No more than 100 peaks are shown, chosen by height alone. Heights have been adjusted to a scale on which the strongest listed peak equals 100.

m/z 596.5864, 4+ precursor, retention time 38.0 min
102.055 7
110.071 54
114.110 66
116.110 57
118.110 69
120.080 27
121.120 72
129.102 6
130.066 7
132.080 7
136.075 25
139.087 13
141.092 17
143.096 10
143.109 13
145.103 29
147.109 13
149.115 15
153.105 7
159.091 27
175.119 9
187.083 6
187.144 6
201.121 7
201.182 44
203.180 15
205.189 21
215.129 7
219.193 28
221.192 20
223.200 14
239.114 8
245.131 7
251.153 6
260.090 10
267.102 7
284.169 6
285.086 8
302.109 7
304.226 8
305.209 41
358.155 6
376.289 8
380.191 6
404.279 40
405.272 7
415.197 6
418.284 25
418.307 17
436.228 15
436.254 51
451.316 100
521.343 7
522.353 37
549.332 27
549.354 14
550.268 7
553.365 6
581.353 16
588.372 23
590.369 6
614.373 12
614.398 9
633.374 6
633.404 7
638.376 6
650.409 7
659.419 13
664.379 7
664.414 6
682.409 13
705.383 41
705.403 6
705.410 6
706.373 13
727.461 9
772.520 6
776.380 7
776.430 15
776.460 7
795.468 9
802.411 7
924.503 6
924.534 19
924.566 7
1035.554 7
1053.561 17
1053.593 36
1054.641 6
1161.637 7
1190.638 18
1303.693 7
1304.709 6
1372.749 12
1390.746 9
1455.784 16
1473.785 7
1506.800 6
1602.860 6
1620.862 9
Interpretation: [iTRAQ8plex]-LYTLEEHLSTEIQAK[iTRAQ8plex] - 99%
Mods: an iTRAQ 8-plex tag on the N-terminus and an iTRAQ 8-plex tag on K15 | Molecular formula: C93[13C]14H175N25[15N]2O33 | Calculated mass: 2382.3256 Da | Backbone bonds with an ion: 11 of 14 | Organism: Felis catus | Neutral mass: 2382.316 Da | Order taken from the database: L1-Y2, L4-E5, T10-E11
Peak identities:
- imm E, 102.06
- imm H, 110.07
- reporter, 114.11
- reporter, 116.11
- reporter, 118.11
- reporter, 121.12
- imm Y, 136.08
- cleaved tag, 305.21
- int EHL, 380.19
- y1, 451.32
- y2, 522.35
- a2, 553.37
- b2, 581.35
- y3-NH3, 633.37
- y3, 650.41
- b3, 682.41
- b5, 924.53
- b6-H2O, 1035.55
- b6, 1053.56
- b7, 1190.64
- b8, 1303.69
- b9-H2O, 1372.75
- b9, 1390.75
- b10-H2O, 1473.79
- b11-H2O, 1602.86
- b11, 1620.86

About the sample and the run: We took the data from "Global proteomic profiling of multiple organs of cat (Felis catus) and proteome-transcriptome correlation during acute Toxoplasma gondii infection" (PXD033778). Biological source: Felis catus. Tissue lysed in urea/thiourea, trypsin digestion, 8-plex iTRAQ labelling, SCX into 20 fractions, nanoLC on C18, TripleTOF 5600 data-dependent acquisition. The digest was prepared with trypsin. Recorded on TripleTOF 5600.